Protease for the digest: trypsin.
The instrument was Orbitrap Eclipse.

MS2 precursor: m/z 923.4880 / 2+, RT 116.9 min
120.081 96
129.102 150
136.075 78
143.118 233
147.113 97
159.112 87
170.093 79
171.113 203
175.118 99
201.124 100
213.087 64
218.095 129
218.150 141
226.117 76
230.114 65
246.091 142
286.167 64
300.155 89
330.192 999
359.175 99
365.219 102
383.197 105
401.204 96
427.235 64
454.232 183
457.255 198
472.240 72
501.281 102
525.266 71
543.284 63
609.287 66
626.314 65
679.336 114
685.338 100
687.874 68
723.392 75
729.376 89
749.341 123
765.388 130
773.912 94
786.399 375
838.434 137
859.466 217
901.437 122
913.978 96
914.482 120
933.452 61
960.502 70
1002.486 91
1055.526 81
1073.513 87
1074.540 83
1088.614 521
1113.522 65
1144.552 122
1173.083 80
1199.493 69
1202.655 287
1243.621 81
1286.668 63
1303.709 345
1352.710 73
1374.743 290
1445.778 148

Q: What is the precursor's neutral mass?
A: Subtract 1.00728 from the m/z and multiply the result by 2: 1844.961 Da.

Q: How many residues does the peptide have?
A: The peptide has 17 residues.

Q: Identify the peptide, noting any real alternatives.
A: AVETAATNPLIRDEFAK (confident)

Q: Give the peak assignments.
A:
- 147.113: y1
- 218.150: y2
- 365.219: y3
- 609.287: y5
- 765.388: y6
- 1088.614: y9
- 1202.655: y10
- 1303.709: y11
- 1374.743: y12
- 687.874: y12++
- 1445.778: y13
- 723.392: y13++
- 773.912: y14++
- 838.434: y15++
- 171.113: b2
- 300.155: b3
- 401.204: b4
- 472.240: b5
- 1352.710: b13
- 129.102: y1-H2O
- 201.124: y2-NH3
- 1286.668: y11-NH3
- 383.197: b4-H2O
- 454.232: b5-H2O
- 525.266: b6-H2O
- 626.314: b7-H2O
- 143.118: a2
- 914.482: prec-H2O++
- 120.081: Imm-F